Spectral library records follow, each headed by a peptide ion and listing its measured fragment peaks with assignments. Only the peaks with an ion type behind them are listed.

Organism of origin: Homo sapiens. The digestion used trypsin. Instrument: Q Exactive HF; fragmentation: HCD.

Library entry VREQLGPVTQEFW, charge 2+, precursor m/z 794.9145
120.081 -> 999 <F immonium>
159.092 -> 196 <W immonium>
205.097 -> 712 <y1>
352.166 -> 440 <y2>
359.156 -> 312 <int. TQE>
405.178 -> 168 <int. QEF>
598.367 -> 175 <a5>
626.361 -> 294 <b5>
683.382 -> 511 <b6>
851.512 -> 370 <a8>
879.503 -> 701 <b8>
980.557 -> 229 <b9>
1209.661 -> 351 <a11>
1237.651 -> 918 <b11>
1384.718 -> 244 <b12>
Confidence: 99%

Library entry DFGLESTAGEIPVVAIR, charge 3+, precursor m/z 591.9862
120.081 -> 192 <F immonium>
175.119 -> 100 <y1>
235.108 -> 174 <a2>
258.109 -> 70 <int. AGE>
263.103 -> 96 <b2>
296.197 -> 41 <int. PVV>
300.156 -> 37 <int. GLE>
320.124 -> 162 <b3>
359.239 -> 66 <y3>
367.234 -> 53 <int. PVVA>
458.309 -> 304 <y4>
557.376 -> 141 <y5>
637.405 -> 42 <y6-NH3>
654.430 -> 999 <y6>
767.513 -> 80 <y7>
Confidence: 99%

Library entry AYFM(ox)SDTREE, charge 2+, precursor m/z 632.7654
120.081 -> 999 <F immonium>
136.076 -> 771 <Y immonium>
207.113 -> 872 <a2>
235.108 -> 475 <b2>
259.092 -> 103 <y2-H2O>
382.176 -> 194 <b3>
416.179 -> 74 <y3-NH3>
534.253 -> 679 <y4>
649.278 -> 112 <y5>
718.300 -> 82 <y6-H2O>
736.310 -> 806 <y6>
819.351 -> 212 <y7-CH4SO>
883.350 -> 338 <y7>
966.419 -> 388 <y8-CH4SO>
1030.414 -> 255 <y8>
Confidence: 99%